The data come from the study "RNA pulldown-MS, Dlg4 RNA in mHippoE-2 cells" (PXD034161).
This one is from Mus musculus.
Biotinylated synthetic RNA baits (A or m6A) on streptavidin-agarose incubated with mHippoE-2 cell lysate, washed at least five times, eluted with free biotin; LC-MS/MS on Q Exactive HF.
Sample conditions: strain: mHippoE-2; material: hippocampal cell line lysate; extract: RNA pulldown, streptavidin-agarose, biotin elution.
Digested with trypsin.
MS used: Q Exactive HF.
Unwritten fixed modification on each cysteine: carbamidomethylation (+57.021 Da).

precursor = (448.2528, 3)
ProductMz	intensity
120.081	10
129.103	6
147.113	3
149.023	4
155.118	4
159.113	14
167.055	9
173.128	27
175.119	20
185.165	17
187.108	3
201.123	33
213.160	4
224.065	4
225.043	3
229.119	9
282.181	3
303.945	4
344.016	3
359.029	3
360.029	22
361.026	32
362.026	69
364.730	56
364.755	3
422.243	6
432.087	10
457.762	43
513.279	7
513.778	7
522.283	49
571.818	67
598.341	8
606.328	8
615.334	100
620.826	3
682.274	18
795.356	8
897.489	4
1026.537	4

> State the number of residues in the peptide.
It has 12 residues.

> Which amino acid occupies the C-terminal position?
The residue is arginine (R).

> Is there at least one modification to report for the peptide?
Nope.

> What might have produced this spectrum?
LSVEADINGLRR - firm, 99%

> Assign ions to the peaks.
159.113: int. SV-CO, 173.128: a2, 175.119: y1, 187.108: int. SV, 201.123: b2, 229.119: int. VE, 282.181: b3-H2O, 364.730: y6^2+, 422.243: y7^2+, 457.762: y8^2+, 513.279: y9-H2O^2+, 513.778: y9-H2O^2+ iso1, 522.283: y9^2+, 571.818: y10^2+, 598.341: y5-NH3, 606.328: y11-H2O^2+, 615.334: y11^2+, 897.489: y8-NH3, 1026.537: y9-NH3

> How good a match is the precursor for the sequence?
The expected m/z is 448.2528, making the error +0.1 ppm.